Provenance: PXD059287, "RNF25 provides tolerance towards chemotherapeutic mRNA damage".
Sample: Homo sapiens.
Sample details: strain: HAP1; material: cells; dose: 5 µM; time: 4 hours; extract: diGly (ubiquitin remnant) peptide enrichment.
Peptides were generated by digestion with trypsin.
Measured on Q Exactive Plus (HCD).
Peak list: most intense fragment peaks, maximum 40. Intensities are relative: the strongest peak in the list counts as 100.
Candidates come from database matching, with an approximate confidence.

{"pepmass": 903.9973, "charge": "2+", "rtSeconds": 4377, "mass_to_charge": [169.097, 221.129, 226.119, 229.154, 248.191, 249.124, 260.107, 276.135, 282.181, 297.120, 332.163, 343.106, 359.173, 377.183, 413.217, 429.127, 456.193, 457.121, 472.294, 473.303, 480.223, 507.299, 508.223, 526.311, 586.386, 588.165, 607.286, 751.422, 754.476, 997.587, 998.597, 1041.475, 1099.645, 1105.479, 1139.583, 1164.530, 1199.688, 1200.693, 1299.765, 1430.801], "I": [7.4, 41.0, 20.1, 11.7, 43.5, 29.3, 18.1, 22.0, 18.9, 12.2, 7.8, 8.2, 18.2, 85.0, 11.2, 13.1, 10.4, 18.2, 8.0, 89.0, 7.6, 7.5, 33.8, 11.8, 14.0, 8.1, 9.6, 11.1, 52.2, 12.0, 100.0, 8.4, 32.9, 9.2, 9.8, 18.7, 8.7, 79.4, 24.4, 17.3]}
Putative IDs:
1. TFQMVTTPFPALPQPK[+4.0251]: near certain, 99%
Modifications: a SILAC label on K16; Monoisotopic mass: 1805.9688 Da; Mass error: +6.2 ppm; Intensity explained: 80%; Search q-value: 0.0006; Taxon: Homo sapiens; Observed mass: 1805.980 Da; Order not shown by the fragments: T1-F2, P8-F9, P10-A11, P13-Q14, P15-K16
What each peak is: 248.191 -> y2, 473.303 -> y4, 586.386 -> y5, 754.476 -> y7, 998.597 -> y9, 1099.645 -> y10, 1200.693 -> y11, 1299.765 -> y12, 1430.801 -> y13, 249.124 -> b2, 377.183 -> b3, 508.223 -> b4, 607.286 -> b5, 359.173 -> b3-H2O, 221.129 -> a2, 169.097 -> int PA, 226.119 -> int PQ, 260.107 -> int QM, 276.135 -> int FQ, 282.181 -> int PAL, 332.163 -> int MVT, 413.217 -> int PFPA